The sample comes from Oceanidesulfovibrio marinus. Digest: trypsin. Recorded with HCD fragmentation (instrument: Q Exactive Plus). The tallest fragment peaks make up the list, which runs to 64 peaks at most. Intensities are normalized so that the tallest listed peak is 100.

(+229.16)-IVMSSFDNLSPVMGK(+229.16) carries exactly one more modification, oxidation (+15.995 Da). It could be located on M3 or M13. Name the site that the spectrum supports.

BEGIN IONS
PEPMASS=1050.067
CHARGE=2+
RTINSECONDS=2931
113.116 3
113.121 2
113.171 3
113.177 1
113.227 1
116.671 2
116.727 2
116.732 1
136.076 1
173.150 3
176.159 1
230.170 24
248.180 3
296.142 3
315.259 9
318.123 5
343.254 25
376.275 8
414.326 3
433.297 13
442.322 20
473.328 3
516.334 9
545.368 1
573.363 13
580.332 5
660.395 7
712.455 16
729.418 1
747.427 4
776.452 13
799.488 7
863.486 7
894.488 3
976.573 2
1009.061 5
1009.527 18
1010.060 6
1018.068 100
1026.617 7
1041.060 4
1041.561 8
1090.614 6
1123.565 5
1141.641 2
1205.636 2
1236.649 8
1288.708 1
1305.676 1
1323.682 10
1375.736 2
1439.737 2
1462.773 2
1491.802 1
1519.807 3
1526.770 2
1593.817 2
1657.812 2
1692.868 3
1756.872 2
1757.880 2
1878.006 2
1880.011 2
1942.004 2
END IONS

There is a fit between b3 at 573.363, y5 at 776.452 and b7 at 1009.527 and M13, and none between b3 at 573.363, y5 at 776.452 and b7 at 1009.527 and M3. Modification site M13, peptide (+229.16)-IVMSSFDNLSPVM(+15.99)GK(+229.16).

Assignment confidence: 0.99
Matched peaks: 230.170 is whole tag, 315.259 is a1, 343.254 is b1, 376.275 is y1, 414.326 is a2, 433.297 is y2, 442.322 is b2, 516.334 is y3-CH4SO, 545.368 is a3, 573.363 is b3, 580.332 is y3, 660.395 is b4, 712.455 is y5-CH4SO, 729.418 is b5-H2O, 747.427 is b5, 776.452 is y5, 799.488 is y6-CH4SO, 863.486 is y6, 894.488 is b6, 976.573 is y7, 1009.527 is b7, 1018.068 is p-CH4SO++, 1026.617 is y8-CH4SO, 1041.060 is p-H2O++, 1041.561 is p-NH3++, 1090.614 is y8, 1123.565 is b8, 1141.641 is y9-CH4SO, 1205.636 is y9, 1236.649 is b9, 1288.708 is y10-CH4SO, 1305.676 is b10-H2O, 1323.682 is b10, 1375.736 is y11-CH4SO, 1439.737 is y11, 1462.773 is y12-CH4SO, 1491.802 is a12, 1519.807 is b12, 1526.770 is y12, 1593.817 is y13-CH4SO, 1657.812 is y13, 1756.872 is y14, 1757.880 is y14 13C